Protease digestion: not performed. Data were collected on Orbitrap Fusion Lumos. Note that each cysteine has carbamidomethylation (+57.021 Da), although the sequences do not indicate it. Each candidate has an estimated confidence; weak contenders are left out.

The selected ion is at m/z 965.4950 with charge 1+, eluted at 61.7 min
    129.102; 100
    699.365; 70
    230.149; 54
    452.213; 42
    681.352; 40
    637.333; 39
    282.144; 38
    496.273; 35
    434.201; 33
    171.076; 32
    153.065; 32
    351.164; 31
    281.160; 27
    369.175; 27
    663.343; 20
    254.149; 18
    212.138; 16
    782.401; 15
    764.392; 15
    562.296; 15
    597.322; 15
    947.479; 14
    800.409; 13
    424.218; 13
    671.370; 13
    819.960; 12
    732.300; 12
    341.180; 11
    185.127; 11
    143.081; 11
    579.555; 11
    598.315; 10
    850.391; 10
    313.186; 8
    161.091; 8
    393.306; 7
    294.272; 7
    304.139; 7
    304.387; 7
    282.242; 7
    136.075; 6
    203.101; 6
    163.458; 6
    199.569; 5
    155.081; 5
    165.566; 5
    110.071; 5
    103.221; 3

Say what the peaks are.
254.15 is a3, 282.14 is b3, 341.18 is a4, 351.16 is b4-H2O, 369.18 is b4, 452.21 is b5-H2O, 496.27 is y4, 597.32 is y5, 598.32 is b6, 671.37 is a7, 681.35 is b7-H2O, 699.37 is b7, 782.40 is b8-H2O, 800.41 is b8, 947.48 is p-H2O

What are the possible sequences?
(-17.03)-QGLSTKTTF
Reliability: 0.99

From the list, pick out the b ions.
b3, b4, b6, b7 and b8.

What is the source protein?
Ras GTPase-activating-like protein IQGAP3 (IQGAP3, Q86VI3, Homo sapiens), residues 1492 to 1500.

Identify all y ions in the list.
y4 and y5.

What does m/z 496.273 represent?
It is y4 at m/z 496.273: the last 4 residues (KTTF), charge 1+.